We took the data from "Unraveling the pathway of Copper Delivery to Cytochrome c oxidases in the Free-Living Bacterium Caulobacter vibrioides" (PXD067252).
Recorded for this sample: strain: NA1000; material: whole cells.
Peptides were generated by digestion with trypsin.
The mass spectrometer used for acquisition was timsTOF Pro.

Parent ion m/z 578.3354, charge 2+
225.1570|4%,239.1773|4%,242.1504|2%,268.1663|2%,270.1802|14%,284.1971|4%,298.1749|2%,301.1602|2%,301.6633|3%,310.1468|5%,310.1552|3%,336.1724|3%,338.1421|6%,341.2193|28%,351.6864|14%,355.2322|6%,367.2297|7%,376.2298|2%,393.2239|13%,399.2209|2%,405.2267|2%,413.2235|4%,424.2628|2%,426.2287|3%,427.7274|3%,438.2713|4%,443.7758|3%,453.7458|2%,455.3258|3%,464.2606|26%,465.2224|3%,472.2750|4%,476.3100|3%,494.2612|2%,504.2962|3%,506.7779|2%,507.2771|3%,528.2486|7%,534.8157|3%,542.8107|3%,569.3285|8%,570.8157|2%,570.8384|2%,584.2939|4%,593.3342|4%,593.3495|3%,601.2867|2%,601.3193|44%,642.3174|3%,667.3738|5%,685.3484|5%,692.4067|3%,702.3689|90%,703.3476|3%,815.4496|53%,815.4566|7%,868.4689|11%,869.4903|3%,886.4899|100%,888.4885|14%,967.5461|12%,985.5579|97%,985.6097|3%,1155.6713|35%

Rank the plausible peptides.
AVVALTHAFAR, probability 99%

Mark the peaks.
y8 at 886.49 | y9 at 985.56 | y6 at 702.37 | y7 at 815.45 | y5 at 601.32 | b4 at 341.22 | y4 at 464.26 | b3 at 270.18 | y6^2 at 351.69 | y3 at 393.22 | y9-H2O at 967.55 | y8-H2O at 868.47 | prec-H2O^2 at 569.33 | int(VAL) at 284.20 | y5-NH3 at 584.29 | b7 at 692.41 | y10^2 at 542.81 | y7-H2O^2 at 399.22 | y5^2 at 301.16

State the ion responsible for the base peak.
m/z 886.4899 is assigned as y8, that is, the last 8 residues (ALTHAFAR), charge 1+.